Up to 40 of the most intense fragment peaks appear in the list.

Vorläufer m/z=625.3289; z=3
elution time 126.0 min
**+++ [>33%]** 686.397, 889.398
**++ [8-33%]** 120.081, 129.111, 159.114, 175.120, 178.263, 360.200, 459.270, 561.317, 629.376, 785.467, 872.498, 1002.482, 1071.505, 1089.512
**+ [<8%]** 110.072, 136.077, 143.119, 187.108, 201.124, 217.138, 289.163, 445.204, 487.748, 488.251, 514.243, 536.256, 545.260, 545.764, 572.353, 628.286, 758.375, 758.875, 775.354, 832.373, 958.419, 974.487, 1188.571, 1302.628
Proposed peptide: GYHGVNFGGISVGGIVANR
Probability: 99%
Elemental formula: C83H128N26O24; Calculated mass: 1872.9595 Da; Bond coverage: 14 of 18; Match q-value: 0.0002; Protein: Probable adenosylmethionine--8-amino-7-oxononanoate aminotransferaseprotein (RHE_CH03090, Q2K5N0); Protein's organism: Rhizobium etli; Residues the ladder does not order: G1-V5
Fragment assignments: imm. H at 110.07 | imm. F at 120.08 | imm. Y at 136.08 | SV-CO internal at 159.11 | y1 at 175.12 | SV internal at 187.11 | IS internal at 201.12 | y2 at 289.16 | y3 at 360.20 | b9 2+ at 445.20 | y4 at 459.27 | b5 at 514.24 | b11-H2O 2+ at 536.26 | b11 2+ at 545.26 | b11 2+ 13C at 545.76 | y5 at 572.35 | b6 at 628.29 | y6 at 629.38 | y7 at 686.40 | b7 at 775.35 | y8 at 785.47 | b8 at 832.37 | y9 at 872.50 | b9 at 889.40 | a10 at 974.49 | b10 at 1002.48 | b11-H2O at 1071.51 | b11 at 1089.51 | b14 at 1302.63

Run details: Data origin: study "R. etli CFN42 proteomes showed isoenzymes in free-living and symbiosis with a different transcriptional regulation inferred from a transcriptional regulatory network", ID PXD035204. Source organism: Rhizobium etli CFN 42. Proteins were cut into peptides with trypsin. Data were collected with HCD fragmentation on LTQ.